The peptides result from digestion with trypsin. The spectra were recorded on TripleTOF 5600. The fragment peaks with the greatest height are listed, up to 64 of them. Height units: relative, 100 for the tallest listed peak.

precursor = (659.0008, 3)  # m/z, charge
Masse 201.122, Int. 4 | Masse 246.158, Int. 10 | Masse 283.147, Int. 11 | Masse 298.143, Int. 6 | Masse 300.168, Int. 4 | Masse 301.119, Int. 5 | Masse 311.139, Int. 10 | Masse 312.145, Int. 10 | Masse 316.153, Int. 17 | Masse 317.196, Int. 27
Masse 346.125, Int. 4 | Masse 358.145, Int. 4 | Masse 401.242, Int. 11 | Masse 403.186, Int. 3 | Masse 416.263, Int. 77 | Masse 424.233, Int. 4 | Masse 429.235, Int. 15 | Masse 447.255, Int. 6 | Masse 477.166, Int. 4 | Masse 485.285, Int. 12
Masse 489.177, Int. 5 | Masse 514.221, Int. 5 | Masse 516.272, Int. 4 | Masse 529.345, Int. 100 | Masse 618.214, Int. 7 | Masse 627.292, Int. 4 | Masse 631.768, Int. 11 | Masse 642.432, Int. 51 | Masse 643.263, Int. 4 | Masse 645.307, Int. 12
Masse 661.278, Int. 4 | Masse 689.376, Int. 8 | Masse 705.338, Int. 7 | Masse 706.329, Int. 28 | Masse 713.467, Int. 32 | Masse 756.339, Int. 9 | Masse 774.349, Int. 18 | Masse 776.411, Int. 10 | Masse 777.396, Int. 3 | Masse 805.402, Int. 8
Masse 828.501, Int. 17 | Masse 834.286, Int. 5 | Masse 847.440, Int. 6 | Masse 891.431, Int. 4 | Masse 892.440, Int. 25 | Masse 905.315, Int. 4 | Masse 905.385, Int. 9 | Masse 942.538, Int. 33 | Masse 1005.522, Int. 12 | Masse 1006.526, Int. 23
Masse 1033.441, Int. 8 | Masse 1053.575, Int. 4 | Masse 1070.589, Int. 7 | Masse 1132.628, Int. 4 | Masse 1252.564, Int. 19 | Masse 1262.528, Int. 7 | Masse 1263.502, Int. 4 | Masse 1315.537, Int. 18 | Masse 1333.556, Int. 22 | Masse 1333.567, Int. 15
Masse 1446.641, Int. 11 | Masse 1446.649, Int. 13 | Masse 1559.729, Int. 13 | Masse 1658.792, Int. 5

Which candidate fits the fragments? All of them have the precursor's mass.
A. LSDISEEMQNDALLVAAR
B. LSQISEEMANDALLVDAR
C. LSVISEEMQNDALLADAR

A.

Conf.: 0.99
Ion assignments: 246.16 is y2, 317.20 is y3, 416.26 is y4, 529.35 is y5, 642.43 is y6, 713.47 is y7, 828.50 is y8, 942.54 is y9, 1070.59 is y10, 201.12 is b2, 316.15 is b3, 429.24 is b4, 516.27 is b5, 645.31 is b6, 774.35 is b7, 905.39 is b8, 1033.44 is b9, 1262.53 is b11, 1333.56 is b12, 1446.64 is b13, 1559.73 is b14, 1658.79 is b15, 300.17 is y3-NH3, 1053.58 is y10-NH3, 298.14 is b3-H2O, 627.29 is b6-H2O, 756.34 is b7-H2O, 1315.54 is b12-H2O, 401.24 is a4, 301.12 is NDA internal, 346.13 is SEE internal, 403.19 is SDIS internal, 477.17 is SEEM internal, 489.18 is MQND internal